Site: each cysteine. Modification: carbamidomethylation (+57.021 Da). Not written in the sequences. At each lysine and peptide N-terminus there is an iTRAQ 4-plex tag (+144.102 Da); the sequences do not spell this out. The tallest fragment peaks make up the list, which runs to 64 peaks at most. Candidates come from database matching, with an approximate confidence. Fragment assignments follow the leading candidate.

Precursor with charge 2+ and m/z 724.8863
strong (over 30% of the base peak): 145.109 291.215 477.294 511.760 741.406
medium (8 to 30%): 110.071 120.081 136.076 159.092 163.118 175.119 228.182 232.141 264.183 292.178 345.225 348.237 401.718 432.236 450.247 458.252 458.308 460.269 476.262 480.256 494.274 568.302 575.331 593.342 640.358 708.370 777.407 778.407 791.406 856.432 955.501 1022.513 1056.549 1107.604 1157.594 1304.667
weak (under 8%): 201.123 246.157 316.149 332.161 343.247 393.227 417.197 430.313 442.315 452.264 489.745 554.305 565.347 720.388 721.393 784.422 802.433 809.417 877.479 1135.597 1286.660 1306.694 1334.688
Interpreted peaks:
y(1)+ +K 291.215
y(2)+ +W 477.294
y(3)+ +Y 640.358
y(4)+ +T 741.406
y(5)+ +D 856.432
y(6)+ +V 955.501
y(7)+ +T 1056.549
y(8)+ +T 1157.594
b(1)+ +F 292.178
b(2)+ +T 393.227
b(3)+ +T 494.274
b(4)+ +V 593.342
b(5)+ +D 708.370
b(6)+ +T 809.417
y(2)-NH3+ 460.269
b(3)-H2O+ 476.262
b(4)-H2O+ 575.331
b(6)-H2O+ 791.406
a(1)+ 264.183
a(4)+ 565.347
internal TV 201.123
internal TVD 316.149
internal TTVD 417.197
F immonium 120.081
Y immonium 136.076
W immonium 159.092
intact tag 145.109
Candidates:
1) FTTVDTYWK [0.99]
Mods: only the fixed ones
Molecular formula: C64[13C]6H101N13[15N]2O18
Theoretical neutral mass: 1447.7591 Da
Explained intensity: 63%
Cleavages seen: 8 of 8
Neutral mass: 1447.758 Da
Stretches of unproven order: none

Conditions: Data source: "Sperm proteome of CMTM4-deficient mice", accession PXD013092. The material is from Mus musculus. Cleaved with trypsin. The instrument in this experiment was Q Exactive.